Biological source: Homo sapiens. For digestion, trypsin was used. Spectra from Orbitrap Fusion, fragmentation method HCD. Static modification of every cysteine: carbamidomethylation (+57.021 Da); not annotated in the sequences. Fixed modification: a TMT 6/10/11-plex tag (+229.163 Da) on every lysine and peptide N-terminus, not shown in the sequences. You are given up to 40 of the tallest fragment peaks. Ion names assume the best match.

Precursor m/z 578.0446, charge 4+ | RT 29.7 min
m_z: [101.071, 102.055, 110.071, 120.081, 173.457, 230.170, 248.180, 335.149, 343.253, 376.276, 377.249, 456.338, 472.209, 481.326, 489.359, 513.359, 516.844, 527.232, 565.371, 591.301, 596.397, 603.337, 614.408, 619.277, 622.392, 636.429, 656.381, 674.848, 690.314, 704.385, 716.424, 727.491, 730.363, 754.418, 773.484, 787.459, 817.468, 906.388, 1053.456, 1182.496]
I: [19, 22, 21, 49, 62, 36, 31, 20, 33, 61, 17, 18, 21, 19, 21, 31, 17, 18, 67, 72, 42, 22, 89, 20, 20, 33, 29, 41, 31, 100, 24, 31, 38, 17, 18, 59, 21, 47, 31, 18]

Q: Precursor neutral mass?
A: 2308.149 Da = 4 × (m/z − 1.00728).

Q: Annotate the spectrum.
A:
y_2+	335.149
y_3+	472.209
y_4+	619.277
y_5+	690.314
y_7+	906.388
y_8+	1053.456
y_8++	527.232
y_9+	1182.496
b_1+	343.253
b_2+	456.338
b_3+	513.359
b_4+	614.408
b_5+	727.491
b_4-H2O+	596.397
Imm-Q	101.071
Imm-E	102.055
Imm-H	110.071
Imm-F	120.081
intact tag	230.170

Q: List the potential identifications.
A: IIGTLQNSAEFSEAFHCR (high, 99%)

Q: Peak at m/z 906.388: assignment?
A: At m/z 906.388: y_7+, corresponding to the last 7 residues (SEAFHCR), charge 1+.

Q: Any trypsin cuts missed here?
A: No missed cleavages.

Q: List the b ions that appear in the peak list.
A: b1, b2, b3, b4 and b5.